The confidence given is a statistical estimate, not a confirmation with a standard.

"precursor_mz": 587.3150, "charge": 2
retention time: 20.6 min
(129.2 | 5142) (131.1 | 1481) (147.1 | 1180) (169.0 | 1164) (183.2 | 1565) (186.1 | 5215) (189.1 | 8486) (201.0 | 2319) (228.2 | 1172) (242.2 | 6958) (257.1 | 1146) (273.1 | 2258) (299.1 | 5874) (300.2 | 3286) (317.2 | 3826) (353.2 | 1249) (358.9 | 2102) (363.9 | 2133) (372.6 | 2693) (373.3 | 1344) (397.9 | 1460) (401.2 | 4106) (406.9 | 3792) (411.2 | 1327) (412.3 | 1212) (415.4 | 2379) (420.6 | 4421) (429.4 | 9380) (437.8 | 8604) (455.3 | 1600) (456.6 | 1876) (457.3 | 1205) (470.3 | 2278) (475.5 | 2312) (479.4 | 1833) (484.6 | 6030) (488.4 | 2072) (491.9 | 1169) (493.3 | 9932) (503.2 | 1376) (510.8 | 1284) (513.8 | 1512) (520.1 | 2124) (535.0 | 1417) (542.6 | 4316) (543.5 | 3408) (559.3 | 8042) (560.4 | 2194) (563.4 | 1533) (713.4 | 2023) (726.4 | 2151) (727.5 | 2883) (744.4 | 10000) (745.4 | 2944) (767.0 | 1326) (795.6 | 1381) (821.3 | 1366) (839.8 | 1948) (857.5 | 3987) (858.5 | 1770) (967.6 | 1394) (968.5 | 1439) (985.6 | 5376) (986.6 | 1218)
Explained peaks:
744.4	b8
493.3	b10++
429.4	b9++
189.1	y2
559.3	b6
299.1	y3-H2O
985.6	b10
401.2	b4
857.5	b9
317.2	y3
745.4	b8 13C
470.3	b5-H2O
273.1	b3
560.4	b6 13C
726.4	b8-H2O
488.4	b5
858.5	b9 13C
968.5	b10-NH3
967.6	b10-H2O
986.6	b10 13C
Best hit: SGKQSAGQLQVA (99%)
Molecular formula: C48H84N16O18 | Mass error: +0.4 ppm | Share of listed intensity explained: 45% | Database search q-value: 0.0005 | Protein's organism: Methylorubrum extorquens | Stretches of unproven order: S1-K3, G7-Q8, V11-A12

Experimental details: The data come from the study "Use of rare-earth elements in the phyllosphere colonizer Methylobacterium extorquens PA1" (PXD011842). Taxonomy: Methylorubrum extorquens PA1. The sample: strain: PA1; material: bacterial cells. Enzyme used for proteolysis: trypsin. Acquisition details: instrument Orbitrap Fusion, fragmentation HCD. The fragment scans are low resolution (about ±0.5 m/z).